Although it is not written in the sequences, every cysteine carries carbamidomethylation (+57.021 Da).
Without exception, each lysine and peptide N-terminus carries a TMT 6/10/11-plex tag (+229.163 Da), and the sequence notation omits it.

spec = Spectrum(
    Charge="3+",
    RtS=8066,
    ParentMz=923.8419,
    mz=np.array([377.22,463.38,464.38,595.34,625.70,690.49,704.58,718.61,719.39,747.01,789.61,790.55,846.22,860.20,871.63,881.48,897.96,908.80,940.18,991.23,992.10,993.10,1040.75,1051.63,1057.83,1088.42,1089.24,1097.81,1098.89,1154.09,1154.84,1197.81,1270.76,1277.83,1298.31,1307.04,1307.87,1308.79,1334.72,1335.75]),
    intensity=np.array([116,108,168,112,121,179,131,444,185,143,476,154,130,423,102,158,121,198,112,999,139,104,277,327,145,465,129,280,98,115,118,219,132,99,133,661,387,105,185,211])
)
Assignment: FSMPSLKGEGPEFDVNLSK
Estimated confidence: secure, 99%
Mods: only the fixed ones
Theoretical neutral mass: 2768.5027 Da
Precursor error: +0.4 ppm
Bonds covered: 11 of 18
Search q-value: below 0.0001
Neutral mass: 2768.504 Da
Residues whose order the peaks leave open: P4-K7, G8-E9, P11-E12, F13-D14, S18-K19
Annotated peaks: 463.38 is y2, 690.49 is y4, 789.61 is y5, 1051.63 is y7, 1277.83 is y9, 1334.72 is y10, 1088.42 is y16^2+, 377.22 is b1, 464.38 is b2, 595.34 is b3, 625.70 is b7^2+, 718.61 is b9^2+, 747.01 is b10^2+, 860.20 is b12^2+, 991.23 is b14^2+, 1040.75 is b15^2+, 1097.81 is b16^2+, 1154.09 is b17^2+ or y17^2+, 790.55 is y5 13C

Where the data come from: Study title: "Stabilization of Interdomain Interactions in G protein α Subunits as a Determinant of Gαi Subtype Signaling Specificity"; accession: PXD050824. The sample analysed here came from Homo sapiens. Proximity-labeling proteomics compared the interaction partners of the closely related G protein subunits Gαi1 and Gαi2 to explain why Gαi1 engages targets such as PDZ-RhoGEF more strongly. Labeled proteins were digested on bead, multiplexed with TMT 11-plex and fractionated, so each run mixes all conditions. The proteins underwent trypsin digestion. How were the spectra acquired? On Orbitrap Fusion, using CID. Low-resolution MS/MS; allow 0.5 m/z on fragment masses.